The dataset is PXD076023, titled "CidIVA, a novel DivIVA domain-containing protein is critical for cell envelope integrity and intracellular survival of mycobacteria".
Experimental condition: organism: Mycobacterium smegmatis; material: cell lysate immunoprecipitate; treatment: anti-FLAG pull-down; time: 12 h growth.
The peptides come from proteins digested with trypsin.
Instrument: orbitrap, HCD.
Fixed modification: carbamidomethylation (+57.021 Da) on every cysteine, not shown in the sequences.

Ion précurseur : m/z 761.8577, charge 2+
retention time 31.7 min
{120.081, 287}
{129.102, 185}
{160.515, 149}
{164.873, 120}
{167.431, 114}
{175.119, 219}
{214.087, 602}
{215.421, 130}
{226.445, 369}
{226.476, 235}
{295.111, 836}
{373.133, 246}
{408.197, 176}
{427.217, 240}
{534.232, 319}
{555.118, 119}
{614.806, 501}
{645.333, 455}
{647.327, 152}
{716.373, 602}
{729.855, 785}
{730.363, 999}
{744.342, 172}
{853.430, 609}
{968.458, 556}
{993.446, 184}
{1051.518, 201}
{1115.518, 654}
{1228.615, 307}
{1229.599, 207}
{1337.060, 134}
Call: FM(ox)IFDHAGNEVAR [99%]
PTMs: oxidation on M2; Molecular formula: C67H99N19O20S; Error: -1.7 ppm; Bond coverage: 7 of 12
Assignments:
m/z 175.119: y1
m/z 645.333: y6
m/z 716.373: y7
m/z 853.430: y8
m/z 427.217: y8^2
m/z 968.458: y9
m/z 1115.518: y10
m/z 1228.615: y11
m/z 614.806: y11^2
m/z 295.111: b2
m/z 408.197: b3
m/z 120.081: F immonium